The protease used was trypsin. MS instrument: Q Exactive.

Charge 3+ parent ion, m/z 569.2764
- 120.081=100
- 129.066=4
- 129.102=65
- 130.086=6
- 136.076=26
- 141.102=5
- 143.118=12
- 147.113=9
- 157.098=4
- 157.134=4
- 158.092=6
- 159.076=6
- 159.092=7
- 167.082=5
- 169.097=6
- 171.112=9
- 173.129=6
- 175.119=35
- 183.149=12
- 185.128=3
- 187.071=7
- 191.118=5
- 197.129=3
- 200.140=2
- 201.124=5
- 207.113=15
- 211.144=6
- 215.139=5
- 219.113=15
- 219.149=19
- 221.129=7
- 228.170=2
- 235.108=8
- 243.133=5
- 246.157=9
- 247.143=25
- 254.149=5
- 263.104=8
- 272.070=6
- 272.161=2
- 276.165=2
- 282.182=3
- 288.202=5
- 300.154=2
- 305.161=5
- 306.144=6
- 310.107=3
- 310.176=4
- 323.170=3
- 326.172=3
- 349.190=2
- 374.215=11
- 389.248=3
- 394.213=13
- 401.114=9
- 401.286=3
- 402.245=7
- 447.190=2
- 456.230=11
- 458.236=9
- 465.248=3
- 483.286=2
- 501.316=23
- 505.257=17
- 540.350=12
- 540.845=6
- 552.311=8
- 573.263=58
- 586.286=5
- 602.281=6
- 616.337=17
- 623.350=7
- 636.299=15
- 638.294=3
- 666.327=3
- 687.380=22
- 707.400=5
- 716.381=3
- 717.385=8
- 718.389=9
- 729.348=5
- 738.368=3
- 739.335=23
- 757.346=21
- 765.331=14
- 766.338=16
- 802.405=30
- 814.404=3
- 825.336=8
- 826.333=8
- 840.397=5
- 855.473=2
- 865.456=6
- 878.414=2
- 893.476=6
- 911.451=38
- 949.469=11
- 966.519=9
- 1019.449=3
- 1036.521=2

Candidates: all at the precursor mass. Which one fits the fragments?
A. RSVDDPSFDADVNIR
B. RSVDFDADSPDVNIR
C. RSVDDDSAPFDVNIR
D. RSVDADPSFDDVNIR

Option A. How many b and y ions does each candidate match? 13 for A, 6 for B, 7 for C and 6 for D.

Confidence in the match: 99%
Assigned peaks:
immonium F 120.081
y(1)-NH3 158.092
y(1) 175.119
y(2) 288.202
y(3) 402.245
internal-DPSF 447.190
b(4) 458.236
y(4) 501.316
b(5) 573.263
y(5) 616.337
y(6) 687.380
b(7)-H2O 739.335
b(7) 757.346
y(7) 802.405
y(8) 949.469
b(9) 1019.449
y(9) 1036.521